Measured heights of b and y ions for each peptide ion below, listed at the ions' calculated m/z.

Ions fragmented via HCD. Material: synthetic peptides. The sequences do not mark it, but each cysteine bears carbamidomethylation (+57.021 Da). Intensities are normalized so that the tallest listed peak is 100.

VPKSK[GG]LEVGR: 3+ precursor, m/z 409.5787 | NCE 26
564.330 100 y9++
515.804 12 y8++
331.209 6 y3+
460.251 6 y4+
902.505 6 y7+
573.336 4 y5+
232.140 2 y2+
197.128 1 b2+
451.756 1 y7++

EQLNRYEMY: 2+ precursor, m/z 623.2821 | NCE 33
182.081 100 y1+
933.442 54 b7+
988.456 49 y7+
875.372 32 y6+
1064.483 29 b8+
258.108 12 b2+
313.122 12 y2+
804.400 10 b6+
371.193 7 b3+
641.337 7 b5+

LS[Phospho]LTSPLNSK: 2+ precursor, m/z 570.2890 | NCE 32
558.325 100 y5+
746.404 77 y7+
645.357 66 y6+
348.188 24 y3+
859.488 21 y8+
281.090 13 b2+
234.145 11 y2+
1026.487 7 y9+
147.113 6 y1+
279.666 4 y5++
461.272 4 y4+
373.706 2 y7++
323.182 1 y6++

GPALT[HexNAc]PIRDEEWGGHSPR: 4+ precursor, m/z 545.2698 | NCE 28
768.371 100 y13++
226.119 40 b3+
155.081 29 b2+
610.306 15 y6+
339.203 12 b4+
398.696 10 y7++
512.583 10 y13+++
796.385 7 y7+
305.656 5 y6++
359.204 5 y3+
248.635 4 y4++
277.146 4 y5++
463.217 3 y8++
553.284 3 y5+
496.263 2 y4+
663.303 2 y11++
272.172 1 y2+
925.427 1 y8+

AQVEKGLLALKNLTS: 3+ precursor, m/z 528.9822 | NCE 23
693.422 100 y13++
740.448 57 b14++
689.924 52 b13++
200.103 50 b2+
106.050 38 y1+
746.441 29 y7+
675.404 28 y6+
726.414 26 b7+
420.253 21 b8++
455.771 20 b9++
207.098 18 y2+
562.320 18 y5+
643.888 18 y12++
839.499 13 b8+
373.724 11 y7++
910.536 10 b9+
299.171 9 b3+
633.382 9 b12++
430.266 8 y8++
338.205 7 y6++
363.711 7 b7++
1023.620 7 b10+
512.313 6 b10++
859.525 5 y8+
428.214 4 b4+
576.361 2 b11++
579.366 2 y11++
434.225 1 y4+
556.309 1 b5+

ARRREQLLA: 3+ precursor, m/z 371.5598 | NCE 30
399.228 100 b6++
455.770 88 b7++
270.677 58 b4++
335.199 32 b5++
512.312 26 b8++
443.267 25 y7++
203.139 18 y2+
521.317 14 y8++

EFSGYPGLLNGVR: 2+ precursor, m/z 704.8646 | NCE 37
825.494 100 y8+
728.441 13 y7+
1132.611 12 y11+
175.119 9 y1+
413.251 9 y8++
558.336 9 y5+
445.252 7 y4+
1045.579 7 y10+
277.118 6 b2+
331.209 4 y3+
671.420 4 y6+
988.557 3 y9+
421.172 1 b4+

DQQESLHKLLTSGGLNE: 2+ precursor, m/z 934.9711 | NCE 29
262.103 100 y2+
861.444 97 b16++
244.093 92 b2+
1192.632 67 b10+
804.423 63 b15++
966.464 57 b8+
1079.548 52 b9+
677.310 50 y7+
838.369 50 b7+
747.881 45 b14++
372.151 44 b3+
576.262 41 y6+
1168.632 41 y11+
1031.573 33 y10+
501.194 30 b4+
877.458 28 y16++
813.428 27 y15++
489.230 24 y5+
1293.680 21 b11+
148.060 20 y1+
375.187 19 y3+
903.478 19 y9+
588.226 15 b5+
432.209 14 y4+
1368.748 14 y13+
684.878 9 y13++
749.399 9 y14++
647.344 8 b11++
701.310 8 b6+
596.820 7 b10++
1380.712 7 b12+
1281.716 6 y12+
1437.733 6 b13+

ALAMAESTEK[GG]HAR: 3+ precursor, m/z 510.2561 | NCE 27
672.820 100 y11++
637.301 35 y10++
571.781 33 y9++
185.128 20 b2+
256.166 9 b3+
536.263 8 y8++
729.362 7 y12++
942.475 6 y7+
471.741 5 y7++
855.443 4 y6+
1071.518 4 y8+
1142.555 4 y9+
175.119 3 y1+
383.215 3 y3+
625.353 3 y4+
754.395 3 y5+
246.156 2 y2+

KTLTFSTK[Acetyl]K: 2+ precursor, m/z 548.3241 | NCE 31
967.546 100 y8+
866.498 88 y7+
753.414 71 y6+
652.366 41 y5+
505.298 35 y4+
317.218 27 y2+
949.535 26 b8+
147.113 18 y1+
418.266 17 y3+
230.150 15 b2+
343.234 8 b3+
591.350 5 b5+
779.430 5 b7+
444.282 4 b4+
475.271 4 b8++
678.382 3 b6+
377.211 1 y6++

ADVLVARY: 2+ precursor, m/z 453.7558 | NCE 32
508.288 100 y4+
621.372 98 y5+
409.219 36 y3+
286.140 30 b3+
720.440 29 y6+
187.071 20 b2+
835.467 9 y7+
182.081 7 y1+
338.182 6 y2+
399.224 5 b4+
725.430 2 b7+

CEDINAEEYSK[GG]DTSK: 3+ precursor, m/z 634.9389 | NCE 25
779.389 100 y6+
942.453 79 y7+
1071.495 53 y8+
807.368 51 y13++
703.272 48 b6+
471.730 45 y7++
961.357 36 b8+
692.357 35 y5+
632.234 34 b5+
693.313 31 y11++
832.314 29 b7+
405.107 27 b3+
290.081 25 b2+
450.219 22 y4+
518.192 21 b4+
390.198 19 y6++
636.291 16 y10++
335.193 15 y3+
1200.538 15 y9+
749.855 14 y12++
536.251 13 y8++
234.145 11 y2+
600.773 10 y9++
147.113 8 y1+
871.889 8 y14++
784.812 6 b12++
835.336 4 b13++
1271.575 4 y10+
346.682 3 y5++
1124.420 3 b9+
1385.618 2 y11+

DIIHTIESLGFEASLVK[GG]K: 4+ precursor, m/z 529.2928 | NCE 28
688.435 100 y5+
488.319 84 y3+
759.472 84 y6+
546.806 60 y9++
909.468 55 b8+
601.403 45 y4+
389.251 43 y2+
822.436 43 b7+
888.515 36 y7+
147.113 30 y1+
1079.573 29 b10+
229.118 28 b2+
646.864 24 y11++
629.351 23 y16+++
693.393 23 b6+
603.348 19 y10++
518.295 15 y8++
580.309 14 b5+
444.761 12 y7++
711.385 11 y12++
1092.605 11 y9+
344.721 10 y5++